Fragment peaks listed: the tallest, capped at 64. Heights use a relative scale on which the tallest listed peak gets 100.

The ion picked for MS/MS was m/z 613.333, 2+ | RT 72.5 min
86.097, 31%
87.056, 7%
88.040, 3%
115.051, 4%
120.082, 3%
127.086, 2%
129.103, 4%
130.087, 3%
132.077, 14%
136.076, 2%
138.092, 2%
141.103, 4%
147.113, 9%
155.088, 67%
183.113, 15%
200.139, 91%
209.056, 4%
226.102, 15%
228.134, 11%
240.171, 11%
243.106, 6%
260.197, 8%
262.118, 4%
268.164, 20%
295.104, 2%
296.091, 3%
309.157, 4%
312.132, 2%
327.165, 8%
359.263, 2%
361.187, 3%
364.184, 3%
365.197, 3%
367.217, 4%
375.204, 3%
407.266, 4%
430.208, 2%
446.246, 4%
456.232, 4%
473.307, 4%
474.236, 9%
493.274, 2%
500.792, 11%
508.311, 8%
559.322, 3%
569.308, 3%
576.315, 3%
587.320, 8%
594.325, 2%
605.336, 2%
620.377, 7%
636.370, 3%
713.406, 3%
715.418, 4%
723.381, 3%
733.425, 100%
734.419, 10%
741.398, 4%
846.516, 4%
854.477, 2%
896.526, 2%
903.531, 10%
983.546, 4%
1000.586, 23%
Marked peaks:
m/z 147.113: y1 +K
m/z 260.197: y2 +L
m/z 359.263: y3 +V
m/z 473.307: y4 +N
m/z 620.377: y5 +F
m/z 896.526: y7 +YL
m/z 983.546: y8 +S
m/z 243.106: b2 +NQ
m/z 129.103: y1-H2O
m/z 130.087: y1-NH3
m/z 312.132: b3-H2O
m/z 87.056: a1
m/z 86.097: L/I immonium
m/z 120.082: F immonium
m/z 136.076: Y immonium
Candidate sequences:
  NQSYLFNVLK (prob. 90%)
Modified residues: none; Explained intensity: 15%; Backbone bonds with an ion: 7 of 9; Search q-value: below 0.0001; Species: Streptococcus pneumoniae; Precursor neutral mass: 1224.651 Da; Stretches of unproven order: N1-Q2, Y4-L5

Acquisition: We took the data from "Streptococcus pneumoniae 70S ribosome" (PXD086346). Species sampled: Streptococcus pneumoniae TIGR4. Conditions of this sample: strain: TIGR4; material: purified 70S ribosome; genotype: wild type; extract: in-gel trypsin digest, three gel slices. Proteins were digested with trypsin. Recorded on Q Exactive HF.